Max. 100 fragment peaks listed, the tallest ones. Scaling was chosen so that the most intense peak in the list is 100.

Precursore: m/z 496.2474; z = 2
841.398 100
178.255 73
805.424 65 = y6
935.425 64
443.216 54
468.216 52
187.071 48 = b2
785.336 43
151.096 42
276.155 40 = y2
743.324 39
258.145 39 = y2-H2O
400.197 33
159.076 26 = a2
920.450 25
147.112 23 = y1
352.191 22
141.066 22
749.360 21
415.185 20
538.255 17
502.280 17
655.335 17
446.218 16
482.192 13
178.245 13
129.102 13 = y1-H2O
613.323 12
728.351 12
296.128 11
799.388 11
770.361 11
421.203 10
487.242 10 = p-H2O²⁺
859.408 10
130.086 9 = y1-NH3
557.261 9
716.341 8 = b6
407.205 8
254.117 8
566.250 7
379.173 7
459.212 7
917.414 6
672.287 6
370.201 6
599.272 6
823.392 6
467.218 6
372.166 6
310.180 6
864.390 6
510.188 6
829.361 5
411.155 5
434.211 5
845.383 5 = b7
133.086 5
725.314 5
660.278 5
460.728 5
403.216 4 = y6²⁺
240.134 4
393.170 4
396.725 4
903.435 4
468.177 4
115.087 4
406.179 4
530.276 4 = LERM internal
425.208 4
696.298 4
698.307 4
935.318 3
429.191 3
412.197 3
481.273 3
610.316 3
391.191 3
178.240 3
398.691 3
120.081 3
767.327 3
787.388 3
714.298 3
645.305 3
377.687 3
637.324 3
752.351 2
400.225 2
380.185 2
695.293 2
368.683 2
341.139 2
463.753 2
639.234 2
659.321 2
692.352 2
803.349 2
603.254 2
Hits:
* DALERMEK (confidence 0.85)
* ADLERMEK (confidence 0.10)
Theoretical neutral mass: 990.4804 Da
Precursor mass error: -0.2 ppm
Backbone bonds with an ion: 3 of 7
Protein's organism: Homo sapiens

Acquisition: This one is from Homo sapiens. Proteolysis: trypsin. Fragmentation: HCD; instrument: Orbitrap Fusion Lumos.